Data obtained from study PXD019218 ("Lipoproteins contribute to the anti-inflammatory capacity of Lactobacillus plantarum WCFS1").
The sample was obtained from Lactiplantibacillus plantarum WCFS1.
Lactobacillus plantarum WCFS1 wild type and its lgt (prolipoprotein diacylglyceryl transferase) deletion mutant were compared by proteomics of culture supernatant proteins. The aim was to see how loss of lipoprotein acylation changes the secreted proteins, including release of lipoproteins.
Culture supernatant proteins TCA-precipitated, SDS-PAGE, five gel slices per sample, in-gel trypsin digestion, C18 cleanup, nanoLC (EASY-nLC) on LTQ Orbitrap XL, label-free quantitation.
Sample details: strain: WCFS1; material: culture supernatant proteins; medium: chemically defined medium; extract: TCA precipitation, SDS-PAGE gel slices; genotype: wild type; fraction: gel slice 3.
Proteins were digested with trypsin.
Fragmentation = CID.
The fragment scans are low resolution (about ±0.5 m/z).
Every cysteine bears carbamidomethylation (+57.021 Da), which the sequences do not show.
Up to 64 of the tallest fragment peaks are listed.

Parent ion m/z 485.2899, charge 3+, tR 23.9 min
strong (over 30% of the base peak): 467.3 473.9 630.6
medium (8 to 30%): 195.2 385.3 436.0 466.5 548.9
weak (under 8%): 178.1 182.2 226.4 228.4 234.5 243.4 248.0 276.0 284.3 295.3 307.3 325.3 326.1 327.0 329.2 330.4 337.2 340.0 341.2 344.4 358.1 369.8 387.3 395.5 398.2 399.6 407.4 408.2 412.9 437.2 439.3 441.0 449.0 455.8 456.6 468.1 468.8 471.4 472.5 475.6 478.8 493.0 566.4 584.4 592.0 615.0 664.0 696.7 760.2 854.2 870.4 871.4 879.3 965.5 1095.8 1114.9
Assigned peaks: 630.6 is y11^2+; 466.5 is y12^3+; 436.0 is y8^2+; 195.2 is b2; 548.9 is y10^2+; 870.4 is y8; 387.3 is y7^2+; 358.1 is b3; 584.4 is b5; 471.4 is b4
Rank 1: GHYILPGQKLSIK (98%)
Molecular formula: C68H112N18O17 | Calculated monoisotopic mass: 1452.8453 Da | Explained intensity: 30% | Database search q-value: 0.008 | Species: Lactiplantibacillus plantarum | Order not fixed by the main ion series: G7-K13